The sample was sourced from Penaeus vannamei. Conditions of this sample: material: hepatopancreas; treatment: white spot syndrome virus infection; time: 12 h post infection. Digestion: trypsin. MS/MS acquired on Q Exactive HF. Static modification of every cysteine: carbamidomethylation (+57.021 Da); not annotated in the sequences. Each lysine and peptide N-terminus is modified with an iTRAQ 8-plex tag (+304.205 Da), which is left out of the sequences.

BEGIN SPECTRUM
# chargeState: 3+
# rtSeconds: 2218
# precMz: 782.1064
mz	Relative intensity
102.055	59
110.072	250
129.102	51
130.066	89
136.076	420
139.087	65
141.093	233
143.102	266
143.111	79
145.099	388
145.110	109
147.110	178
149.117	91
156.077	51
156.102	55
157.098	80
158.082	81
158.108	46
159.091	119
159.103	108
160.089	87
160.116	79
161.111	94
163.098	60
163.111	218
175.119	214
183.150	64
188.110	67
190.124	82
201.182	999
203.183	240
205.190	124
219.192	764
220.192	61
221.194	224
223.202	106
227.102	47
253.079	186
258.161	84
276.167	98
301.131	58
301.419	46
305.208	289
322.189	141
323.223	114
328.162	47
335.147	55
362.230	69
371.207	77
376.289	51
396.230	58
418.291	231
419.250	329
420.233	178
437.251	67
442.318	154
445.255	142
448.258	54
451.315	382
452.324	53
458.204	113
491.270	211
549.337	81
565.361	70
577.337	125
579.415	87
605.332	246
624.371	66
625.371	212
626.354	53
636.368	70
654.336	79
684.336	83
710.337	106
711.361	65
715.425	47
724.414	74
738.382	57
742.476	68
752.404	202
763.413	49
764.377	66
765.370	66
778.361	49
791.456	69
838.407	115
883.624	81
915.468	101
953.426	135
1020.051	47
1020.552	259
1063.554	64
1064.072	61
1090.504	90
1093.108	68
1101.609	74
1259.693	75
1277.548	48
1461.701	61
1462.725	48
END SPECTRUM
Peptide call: NWFYTSATADKK [0.98]
Calculated mass: 2343.2991 Da
Matched intensity: 18%
Bond coverage: 6 of 11
Protein: Choline transporter-like protein (C7M84_024381, A0A3R7PD71)
Residues: 145-156
Neutral mass: 2343.297 Da
Fragment ions:
451.315 y1
883.624 y2
442.318 y2²⁺
715.425 y8²⁺
419.250 b1
605.332 b2
752.404 b3
915.468 b4
1461.701 b10
577.337 a2
724.414 a3
136.076 imm. Y
159.091 imm. W